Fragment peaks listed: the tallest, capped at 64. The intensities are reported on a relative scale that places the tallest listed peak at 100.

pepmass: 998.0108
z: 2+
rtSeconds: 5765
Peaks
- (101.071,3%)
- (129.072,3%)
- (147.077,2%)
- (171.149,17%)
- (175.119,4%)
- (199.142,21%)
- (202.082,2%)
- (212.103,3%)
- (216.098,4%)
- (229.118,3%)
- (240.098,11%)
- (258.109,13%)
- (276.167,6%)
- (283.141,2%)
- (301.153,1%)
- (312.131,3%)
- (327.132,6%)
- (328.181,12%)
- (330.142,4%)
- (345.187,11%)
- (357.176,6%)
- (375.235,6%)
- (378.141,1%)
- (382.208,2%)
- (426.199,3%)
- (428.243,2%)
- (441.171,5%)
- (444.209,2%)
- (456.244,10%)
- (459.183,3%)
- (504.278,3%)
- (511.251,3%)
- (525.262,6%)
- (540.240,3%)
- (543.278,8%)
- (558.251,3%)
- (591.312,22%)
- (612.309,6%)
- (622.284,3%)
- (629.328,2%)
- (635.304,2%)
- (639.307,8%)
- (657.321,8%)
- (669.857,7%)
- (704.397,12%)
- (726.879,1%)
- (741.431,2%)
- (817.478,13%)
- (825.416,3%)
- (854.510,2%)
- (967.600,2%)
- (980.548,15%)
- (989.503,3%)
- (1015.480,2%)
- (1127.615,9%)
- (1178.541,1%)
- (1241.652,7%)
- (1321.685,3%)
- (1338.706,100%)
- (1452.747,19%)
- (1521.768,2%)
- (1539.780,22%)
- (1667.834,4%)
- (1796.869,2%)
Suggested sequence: VVEQSNPNFYLISQ(deam)VTR
Assignment confidence: firm, 99%
Mods: deamidation on Q14; Molecular formula: C89H139N23O29; Share of listed intensity explained: 87%; Bond coverage: 15 of 16; Observed mass: 1994.007 Da
Interpreted peaks:
* 175.119 = y1
* 276.167 = y2
* 375.235 = y3
* 504.278 = y4
* 591.312 = y5
* 704.397 = y6
* 817.478 = y7
* 980.548 = y8
* 1127.615 = y9
* 1241.652 = y10
* 1338.706 = y11
* 669.857 = y11++
* 1452.747 = y12
* 726.879 = y12++
* 1539.780 = y13
* 1667.834 = y14
* 1796.869 = y15
* 199.142 = b2
* 328.181 = b3
* 456.244 = b4
* 543.278 = b5
* 657.321 = b6
* 1015.480 = b9
* 1178.541 = b10
* 1321.685 = y11-NH3
* 1521.768 = y13-H2O
* 825.416 = y14-H2O++
* 525.262 = b5-H2O
* 639.307 = b6-H2O
* 171.149 = a2
* 629.328 = a6
* 989.503 = parent-NH3++
* 202.082 = internal-SN
* 212.103 = internal-NP
* 216.098 = internal-QS
* 229.118 = internal-VE
* 240.098 = internal-EQ-H2O
* 258.109 = internal-EQ
* 312.131 = internal-QSN-H2O
* 330.142 = internal-QSN
* 357.176 = internal-VEQ
* 444.209 = internal-VEQS
* 459.183 = internal-EQSN
* 101.071 = imm. Q

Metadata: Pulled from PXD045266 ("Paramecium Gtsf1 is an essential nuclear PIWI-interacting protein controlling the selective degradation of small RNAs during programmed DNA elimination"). The sample comes from Paramecium triaurelia. Proteins were subjected to digestion with trypsin. For these measurements the instrument was LTQ Orbitrap Elite.